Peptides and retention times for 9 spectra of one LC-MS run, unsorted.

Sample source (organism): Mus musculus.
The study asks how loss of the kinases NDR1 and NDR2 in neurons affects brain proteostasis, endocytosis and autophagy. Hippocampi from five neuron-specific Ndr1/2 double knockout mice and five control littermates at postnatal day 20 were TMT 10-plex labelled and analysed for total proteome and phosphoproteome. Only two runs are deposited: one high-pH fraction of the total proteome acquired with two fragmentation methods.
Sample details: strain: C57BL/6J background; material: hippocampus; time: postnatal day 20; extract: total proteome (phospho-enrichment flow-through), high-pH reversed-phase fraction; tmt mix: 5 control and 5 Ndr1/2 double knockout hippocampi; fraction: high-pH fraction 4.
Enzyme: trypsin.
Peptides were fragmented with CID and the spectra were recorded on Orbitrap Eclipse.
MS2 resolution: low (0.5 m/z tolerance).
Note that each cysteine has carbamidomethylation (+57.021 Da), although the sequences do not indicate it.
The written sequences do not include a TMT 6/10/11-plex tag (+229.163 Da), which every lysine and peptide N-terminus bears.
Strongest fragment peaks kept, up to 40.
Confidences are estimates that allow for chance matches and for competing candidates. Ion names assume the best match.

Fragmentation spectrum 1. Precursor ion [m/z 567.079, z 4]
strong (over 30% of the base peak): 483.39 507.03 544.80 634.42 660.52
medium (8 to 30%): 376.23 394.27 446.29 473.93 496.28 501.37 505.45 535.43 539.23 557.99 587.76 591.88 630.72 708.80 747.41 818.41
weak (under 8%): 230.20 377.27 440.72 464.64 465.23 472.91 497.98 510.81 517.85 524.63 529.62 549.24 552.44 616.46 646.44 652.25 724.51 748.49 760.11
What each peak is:
y1 +K: 376.23
y2 +E: 505.45
y3 +E: 634.42
y4 +I: 747.41
y5 +A: 818.41
y6^2+ +Q: 473.93
b7^2+: 535.43
b8^2+ +L: 591.88
b9^2+ +H: 660.52
b10^2+ +Q: 724.51
b10^3+: 483.39
b11^2+ +A: 760.11
b11^3+: 507.03
b12^3+ +I: 544.80
b13^3+ +E: 587.76
y9-H2O^2+: 646.44
y4 isotope: 748.49
Putative IDs:
1. ERELQALLHQAIEEK | 0.99
RT: 114.8 min

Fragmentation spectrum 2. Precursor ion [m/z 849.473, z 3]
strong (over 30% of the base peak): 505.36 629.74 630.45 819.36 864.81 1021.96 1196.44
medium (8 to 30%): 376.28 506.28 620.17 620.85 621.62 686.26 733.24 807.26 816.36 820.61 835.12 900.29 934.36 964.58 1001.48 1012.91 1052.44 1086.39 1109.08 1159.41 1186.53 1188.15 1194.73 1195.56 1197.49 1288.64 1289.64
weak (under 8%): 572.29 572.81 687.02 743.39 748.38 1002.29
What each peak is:
y1 +K: 376.28
y2 +E: 505.36
y3 +D: 620.17
y4 +Q: 748.38
y5 +A: 819.36
y6 +D: 934.36
y9 +LLQ: 1288.64
y15^2+: 1001.48
y16^2+ +T: 1052.44
y17^2+ +I: 1109.08
b8^2+: 572.81
b9^2+ +D: 629.74
b10^2+ +L: 686.26
b11^2+ +L: 743.39
b12^2+ +Q: 807.26
b13^2+ +D: 864.81
b14^2+ +A: 900.29
b16^2+ +QD: 1021.96
b17^2+ +E: 1086.39
b9-H2O^2+: 620.85
y2 isotope: 506.28
y9 isotope: 1289.64
Putative IDs:
1. TITVTRLEDLLQDAQDEK | 0.99
RT: 136.5 min

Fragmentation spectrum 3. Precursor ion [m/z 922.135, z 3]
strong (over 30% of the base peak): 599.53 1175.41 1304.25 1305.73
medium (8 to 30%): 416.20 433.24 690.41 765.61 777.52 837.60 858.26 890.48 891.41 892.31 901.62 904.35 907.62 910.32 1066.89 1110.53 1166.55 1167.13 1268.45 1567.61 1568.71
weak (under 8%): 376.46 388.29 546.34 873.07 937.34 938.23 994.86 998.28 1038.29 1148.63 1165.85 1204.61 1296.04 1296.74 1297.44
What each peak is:
y2 +GK: 433.24
y3 +L: 546.34
y5 +GS: 690.41
y6 +S: 777.52
y10: 1148.63
y14: 1567.61
y18^2+: 998.28
y22^2+: 1175.41
b2 +GE: 416.20
b10^2+: 599.53
b13^2+ +CTA: 765.61
b15^2+ +SG: 837.60
b16^2+ +A: 873.07
b17^2+ +E: 937.34
b18^2+ +N: 994.86
b20^2+ +SG: 1066.89
a2: 388.29
y7 or y16^2+: 891.41
y14 isotope: 1568.71
Putative IDs:
1. GEPGTVGRVDCTASGAENSGSLGK | 0.99
RT: 54.8 min

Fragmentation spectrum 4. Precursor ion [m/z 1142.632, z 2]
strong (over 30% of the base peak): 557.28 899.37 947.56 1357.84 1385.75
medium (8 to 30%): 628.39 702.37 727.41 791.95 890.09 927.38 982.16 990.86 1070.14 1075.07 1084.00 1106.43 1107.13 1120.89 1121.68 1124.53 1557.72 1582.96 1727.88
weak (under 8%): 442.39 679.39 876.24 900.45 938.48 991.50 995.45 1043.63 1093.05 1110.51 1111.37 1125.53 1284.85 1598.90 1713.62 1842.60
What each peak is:
y6: 702.37
y8 +PQ: 927.38
y9 +K: 1284.85
y10 +T: 1385.75
y12 +GD: 1557.72
y14 +AV: 1727.88
b2 +LV: 442.39
b3 +D: 557.28
b4 +A: 628.39
b5 +V: 727.41
b7 +GD: 899.37
b9 +TK: 1357.84
b9^2+: 679.39
b11 +PQ: 1582.96
b11^2+: 791.95
b13^2+ +PV: 890.09
b14^2+ +D: 947.56
b16^2+ +SW: 1084.00
b14-H2O^2+: 938.48
b15-H2O^2+: 982.16
b16-H2O^2+: 1075.07
b7 isotope: 900.45
Putative IDs:
1. LVDAVGDTKPQPVDSWV | 0.99
RT: 125.0 min

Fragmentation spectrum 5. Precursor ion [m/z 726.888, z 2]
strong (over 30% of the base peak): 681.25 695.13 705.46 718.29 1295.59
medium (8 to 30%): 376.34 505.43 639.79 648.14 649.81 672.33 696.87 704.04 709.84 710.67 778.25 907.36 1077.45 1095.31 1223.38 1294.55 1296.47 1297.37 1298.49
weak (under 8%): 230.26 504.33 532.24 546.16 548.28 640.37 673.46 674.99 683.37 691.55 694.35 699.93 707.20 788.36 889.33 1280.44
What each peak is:
y1 +K: 376.34
y2 +E: 505.43
y4 +LC: 778.25
y5 +E: 907.36
y6^2+ +R: 532.24
b2 +CR: 546.16
b4 +EL: 788.36
b6 +CE: 1077.45
y3-NH3: 648.14
y5-H2O: 889.33
prec-H2O^2+: 718.29
Putative IDs:
1. CRELCEK | 0.99
RT: 31.8 min

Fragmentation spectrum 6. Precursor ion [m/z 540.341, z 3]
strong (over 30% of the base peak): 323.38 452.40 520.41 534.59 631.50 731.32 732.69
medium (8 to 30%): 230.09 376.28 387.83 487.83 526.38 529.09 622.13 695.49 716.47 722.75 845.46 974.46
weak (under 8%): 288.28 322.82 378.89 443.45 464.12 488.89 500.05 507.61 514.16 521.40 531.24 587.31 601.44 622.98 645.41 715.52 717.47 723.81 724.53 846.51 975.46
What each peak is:
y1 +K: 376.28
y3 +LR: 645.41
y3^2+: 323.38
y4^2+ +E: 387.83
y5^2+ +E: 452.40
b1 +K: 587.31
b2 +E: 716.47
b3 +E: 845.46
b4 +E: 974.46
b4^2+: 487.83
b6^2+ +LR: 622.13
y4-H2O^2+: 378.89
y5-H2O^2+: 443.45
prec-H2O^3+: 534.59
b2 isotope: 717.47
b3 isotope: 846.51
b4 isotope: 975.46
Putative IDs:
1. KEEELRK | 0.85
2. KEEEIRK | 0.10
The I/L forms fit the peaks equally well.
RT: 32.8 min

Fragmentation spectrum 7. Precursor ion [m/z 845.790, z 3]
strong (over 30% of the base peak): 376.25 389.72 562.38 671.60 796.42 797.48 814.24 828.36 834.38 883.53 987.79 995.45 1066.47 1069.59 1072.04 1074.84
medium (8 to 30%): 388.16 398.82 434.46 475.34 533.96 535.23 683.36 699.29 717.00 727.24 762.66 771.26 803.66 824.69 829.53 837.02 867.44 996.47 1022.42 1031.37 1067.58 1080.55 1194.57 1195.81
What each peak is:
y1 +K: 376.25
y2 +V: 475.34
y3 +S: 562.38
y4 +H: 699.29
y6 +SP: 883.53
y8 +GE: 1069.59
y8^2+: 535.23
y11^2+ +GSQ: 671.60
y13^2+ +AQ: 771.26
y19^2+: 1074.84
y19^3+: 717.00
b2 +SA: 388.16
b5 +PPT: 683.36
b7 +LA: 867.44
b8 +Q: 995.45
b9 +A: 1066.47
b9^2+: 533.96
b10 +Q: 1194.57
b18^2+: 987.79
b19^2+ +S: 1031.37
b20^2+ +V: 1080.55
y5^2+ or b6^2+: 398.82
y5 or b6: 796.42
b19-NH3^2+ or b19-H2O^2+: 1022.42
b8 isotope: 996.47
b9 isotope: 1067.58
Putative IDs:
1. SAPPTLAQAQGSQGESPHSVK | 0.99
RT: 47.5 min

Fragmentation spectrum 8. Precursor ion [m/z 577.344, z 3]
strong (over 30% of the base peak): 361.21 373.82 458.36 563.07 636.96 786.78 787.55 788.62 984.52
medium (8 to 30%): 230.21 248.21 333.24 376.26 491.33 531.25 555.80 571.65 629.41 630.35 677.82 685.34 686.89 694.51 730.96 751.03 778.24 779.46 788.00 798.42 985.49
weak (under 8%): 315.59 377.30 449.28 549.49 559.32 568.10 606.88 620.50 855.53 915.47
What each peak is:
y1 +K: 376.26
y2 +D: 491.33
y4^2+ +VR: 373.82
y9^2+: 636.96
y10^2+ +D: 694.51
b4: 685.34
b5 +L: 798.42
b6 +G: 855.53
b7 +E: 984.52
b9^2+ +VR: 620.50
b10^2+ +D: 677.82
y3-H2O: 629.41
y6-NH3: 915.47
prec-H2O^3+: 571.65
y1 isotope: 377.30
b7 isotope: 985.49
Putative IDs:
1. LDNLLGEVRDK | 0.99
RT: 103.0 min

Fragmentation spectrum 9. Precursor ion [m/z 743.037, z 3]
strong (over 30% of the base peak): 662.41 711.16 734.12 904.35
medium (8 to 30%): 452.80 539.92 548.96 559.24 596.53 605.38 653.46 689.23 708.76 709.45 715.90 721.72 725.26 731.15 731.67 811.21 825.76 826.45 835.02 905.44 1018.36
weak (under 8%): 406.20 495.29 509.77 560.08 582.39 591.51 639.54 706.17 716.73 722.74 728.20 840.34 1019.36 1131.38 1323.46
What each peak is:
y5: 559.24
y6 +M[Oxidation]: 706.17
y8 +PT: 904.35
y8^2+: 452.80
y9 +N: 1018.36
y9^2+: 509.77
y10 +L: 1131.38
y13^2+ +PST: 708.76
b2 +QH: 495.29
b3 +S: 582.39
b5 +QT: 811.21
b5^2+: 406.20
b8^2+ +PST: 548.96
b9^2+ +L: 605.38
b10 +N: 1323.46
b10^2+: 662.41
b11^2+ +P: 711.16
b13^2+ +TM[Oxidation]: 835.02
y6-NH3: 689.23
b9-H2O^2+: 596.53
b10-H2O^2+: 653.46
b13-H2O^2+: 825.76
y5 isotope: 560.08
y8 isotope: 905.44
y9 isotope: 1019.36
Putative IDs:
1. QHSQTPSTLNPTM[Oxidation]PASER | 0.99
RT: 32.8 min